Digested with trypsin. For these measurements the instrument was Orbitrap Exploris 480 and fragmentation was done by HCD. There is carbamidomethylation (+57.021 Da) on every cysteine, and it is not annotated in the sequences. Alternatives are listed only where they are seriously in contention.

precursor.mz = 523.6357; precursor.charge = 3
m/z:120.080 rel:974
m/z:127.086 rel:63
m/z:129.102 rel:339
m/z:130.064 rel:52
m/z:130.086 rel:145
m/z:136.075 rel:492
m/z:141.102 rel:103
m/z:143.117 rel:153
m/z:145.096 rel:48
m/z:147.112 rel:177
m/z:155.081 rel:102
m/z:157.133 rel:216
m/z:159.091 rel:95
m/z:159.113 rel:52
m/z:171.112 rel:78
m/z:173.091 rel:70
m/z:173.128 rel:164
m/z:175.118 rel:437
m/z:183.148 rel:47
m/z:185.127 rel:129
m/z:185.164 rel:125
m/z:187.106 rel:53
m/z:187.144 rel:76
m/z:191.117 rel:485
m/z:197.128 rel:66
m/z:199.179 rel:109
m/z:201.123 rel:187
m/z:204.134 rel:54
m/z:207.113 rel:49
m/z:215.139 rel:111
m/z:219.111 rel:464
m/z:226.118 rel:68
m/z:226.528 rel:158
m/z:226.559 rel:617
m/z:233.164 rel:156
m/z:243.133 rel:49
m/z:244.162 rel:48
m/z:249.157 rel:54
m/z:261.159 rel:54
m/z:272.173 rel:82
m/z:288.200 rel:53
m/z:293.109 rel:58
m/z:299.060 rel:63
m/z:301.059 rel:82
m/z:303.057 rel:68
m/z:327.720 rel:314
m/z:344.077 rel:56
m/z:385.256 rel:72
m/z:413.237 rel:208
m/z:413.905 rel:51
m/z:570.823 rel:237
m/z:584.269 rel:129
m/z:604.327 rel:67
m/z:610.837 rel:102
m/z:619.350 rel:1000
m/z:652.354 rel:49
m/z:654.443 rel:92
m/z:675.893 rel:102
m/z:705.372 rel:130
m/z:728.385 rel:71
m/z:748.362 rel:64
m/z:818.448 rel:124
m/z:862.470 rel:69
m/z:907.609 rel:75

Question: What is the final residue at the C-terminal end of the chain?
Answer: Arginine, R.

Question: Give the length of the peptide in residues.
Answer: 14 residues.

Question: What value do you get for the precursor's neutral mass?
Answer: Evaluating 3 × (m/z − 1.00728) gives 1567.885 Da.

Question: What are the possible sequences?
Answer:
  AFLPGSQVDLRPIR (99%)

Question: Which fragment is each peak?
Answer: 120.08 Imm-F, 127.09 internal PG-28, 155.08 internal PG, 175.12 y1, 191.12 a2, 219.11 b2, 233.16 internal FL-28, 261.16 internal FL, 288.20 y2, 327.72 y5^2+, 385.26 y3, 413.24 y11^3+, 570.82 y10^2+, 610.84 y11-17^2+, 619.35 y11^2+, 654.44 y5, 675.89 y12^2+